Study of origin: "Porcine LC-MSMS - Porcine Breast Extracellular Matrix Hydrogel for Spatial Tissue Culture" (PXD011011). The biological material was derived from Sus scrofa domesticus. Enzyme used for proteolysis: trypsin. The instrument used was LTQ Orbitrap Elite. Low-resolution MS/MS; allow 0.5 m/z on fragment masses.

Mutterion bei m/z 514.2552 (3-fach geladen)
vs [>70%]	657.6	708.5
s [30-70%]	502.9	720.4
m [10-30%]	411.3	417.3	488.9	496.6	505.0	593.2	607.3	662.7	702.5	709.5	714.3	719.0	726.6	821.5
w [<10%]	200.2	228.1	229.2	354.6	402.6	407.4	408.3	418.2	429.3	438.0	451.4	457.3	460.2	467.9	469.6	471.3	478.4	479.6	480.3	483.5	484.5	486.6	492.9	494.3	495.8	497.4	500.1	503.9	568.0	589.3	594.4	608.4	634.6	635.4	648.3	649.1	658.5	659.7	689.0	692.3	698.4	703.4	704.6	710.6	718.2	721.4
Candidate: ENYAELLDDAFLK
Match confidence: 99%
Modified residues: none
Elemental formula: C70H105N15O24
Calculated monoisotopic mass: 1539.7457 Da
Peak labels: 407.4 y3, 408.3 b7-H2O++, 411.3 y7++, 417.3 b7++, 460.2 b4-H2O, 467.9 y8++, 478.4 y4, 589.3 b5-H2O, 607.3 b5, 608.4 b5 M+1, 708.5 y6, 709.5 y6 M+1, 720.4 b6, 721.4 b6 M+1, 821.5 y7